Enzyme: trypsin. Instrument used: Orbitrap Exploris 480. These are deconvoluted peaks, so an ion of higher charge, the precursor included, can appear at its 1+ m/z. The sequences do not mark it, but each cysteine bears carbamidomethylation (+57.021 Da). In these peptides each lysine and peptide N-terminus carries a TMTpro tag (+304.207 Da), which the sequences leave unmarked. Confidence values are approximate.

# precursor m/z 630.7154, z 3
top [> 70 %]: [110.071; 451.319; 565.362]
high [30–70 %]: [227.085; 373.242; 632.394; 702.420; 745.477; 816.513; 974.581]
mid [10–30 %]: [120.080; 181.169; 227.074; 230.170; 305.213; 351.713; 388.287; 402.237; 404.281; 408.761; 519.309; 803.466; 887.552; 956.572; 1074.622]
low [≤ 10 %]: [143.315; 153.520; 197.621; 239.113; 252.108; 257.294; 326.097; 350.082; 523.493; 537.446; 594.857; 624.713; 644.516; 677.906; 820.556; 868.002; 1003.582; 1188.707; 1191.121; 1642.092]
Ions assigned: y(1) +K = 451.32, y(2) +N = 565.36, y(3) +H = 702.42, y(3) 2+ = 351.71, y(4) +T = 803.47, y(4) 2+ = 402.24, y(6) +SL = 1003.58, y(7) +A = 1074.62, b(1) +V = 404.28, b(2) +D = 519.31, b(3) +L = 632.39, b(4) +L = 745.48, b(5) +A = 816.51, b(6) +A = 887.55, b(7) +S = 974.58, b(9) +LT = 1188.71, y(10)-NH3 2+ = 677.91, b(7)-H2O = 956.57, precursor-H2O 3+ = 624.71, internal TH = 239.11, internal HN = 252.11, immonium H = 110.07, cleaved tag = 305.21
Proposed sequence: VDLLAASLTHNK
Chance of being right: 99%
Other contenders: none close
PTMs: only the fixed ones; Formula: C72[13C]14H146N18[15N]4O24; Mass error: +0.6 ppm; Bonds covered: 11 of 11; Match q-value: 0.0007; Order not shown by the fragments: none